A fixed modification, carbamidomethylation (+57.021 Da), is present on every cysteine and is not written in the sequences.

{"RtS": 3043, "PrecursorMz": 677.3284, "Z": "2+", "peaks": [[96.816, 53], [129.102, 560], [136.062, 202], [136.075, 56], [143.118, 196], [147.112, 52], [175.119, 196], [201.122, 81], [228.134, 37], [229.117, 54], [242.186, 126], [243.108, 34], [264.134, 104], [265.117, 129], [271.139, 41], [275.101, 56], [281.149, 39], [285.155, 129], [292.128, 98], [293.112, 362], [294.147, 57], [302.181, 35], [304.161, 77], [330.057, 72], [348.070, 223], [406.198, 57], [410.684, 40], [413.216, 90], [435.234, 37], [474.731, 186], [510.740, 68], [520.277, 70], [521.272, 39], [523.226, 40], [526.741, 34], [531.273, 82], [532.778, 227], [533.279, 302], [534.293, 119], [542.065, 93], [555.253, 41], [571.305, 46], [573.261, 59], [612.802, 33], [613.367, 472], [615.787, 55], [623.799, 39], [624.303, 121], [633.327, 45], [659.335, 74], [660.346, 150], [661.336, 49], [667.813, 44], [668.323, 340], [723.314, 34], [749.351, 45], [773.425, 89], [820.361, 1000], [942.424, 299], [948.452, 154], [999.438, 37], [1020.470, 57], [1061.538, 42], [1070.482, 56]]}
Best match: EYIKPAEQGM[+31.9898]R [85%] or something else [15%]
Modifications: dioxidation on M10
Formula: C57H92N16O20S
Monoisotopic mass: 1352.6395 Da
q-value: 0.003
Observed mass: 1352.642 Da
Marked peaks:
imm Y 136.075
y1 175.119
a2 265.117
b2-H2O 275.101
b2 293.112
b3 406.198
y7(2+) 410.684
y8(2+) 474.731
y4 523.226
y9(2+) 531.273
b4 534.293
y10(2+) 612.802
p-H2O(2+) 668.323
y6 723.314
y7 820.361
y8 948.452
y9 1061.538

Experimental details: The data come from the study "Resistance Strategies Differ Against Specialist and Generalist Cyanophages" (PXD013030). Experimental condition: organism: Synechococcus; treatment: cyanophage infection. Proteins were cut into peptides with trypsin. Peptides were fragmented with HCD and the spectra were recorded on Q Exactive.